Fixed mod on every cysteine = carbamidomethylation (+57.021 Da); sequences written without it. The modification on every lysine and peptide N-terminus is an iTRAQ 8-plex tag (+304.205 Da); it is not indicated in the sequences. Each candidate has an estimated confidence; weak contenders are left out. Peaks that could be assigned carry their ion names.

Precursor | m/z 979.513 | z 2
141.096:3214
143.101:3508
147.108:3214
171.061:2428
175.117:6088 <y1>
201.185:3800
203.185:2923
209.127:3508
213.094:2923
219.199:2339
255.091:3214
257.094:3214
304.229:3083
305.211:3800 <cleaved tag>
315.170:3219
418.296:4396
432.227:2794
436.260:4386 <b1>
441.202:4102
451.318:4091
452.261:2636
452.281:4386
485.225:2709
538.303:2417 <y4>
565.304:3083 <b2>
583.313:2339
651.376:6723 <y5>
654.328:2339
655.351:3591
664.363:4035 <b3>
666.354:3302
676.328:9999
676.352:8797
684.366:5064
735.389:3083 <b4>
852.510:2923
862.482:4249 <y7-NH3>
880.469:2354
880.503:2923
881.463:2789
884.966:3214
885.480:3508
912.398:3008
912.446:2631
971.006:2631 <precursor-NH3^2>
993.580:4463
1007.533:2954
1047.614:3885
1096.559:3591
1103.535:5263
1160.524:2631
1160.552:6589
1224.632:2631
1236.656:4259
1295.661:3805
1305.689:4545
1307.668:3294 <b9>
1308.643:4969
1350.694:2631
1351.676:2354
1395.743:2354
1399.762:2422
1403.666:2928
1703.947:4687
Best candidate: MEVAQSELDIYLSR
Estimated probability: 0.99
Alternatives: none
Formula: C78[13C]7H140N21[15N]O28S
Matched intensity: 19%
Cleavages seen: 7 of 13
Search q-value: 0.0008
Protein match: Structural maintenance of chromosomes protein 4 (Smc4, Q8CG47)
Position in protein: 497-510
Taxon: Mus musculus
Measured neutral mass: 1957.011 Da
Order taken from the database: Q5-D9, Y11-S13

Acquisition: Material from Mus musculus was analysed. Digestion: trypsin. These spectra were measured on TripleTOF 5600.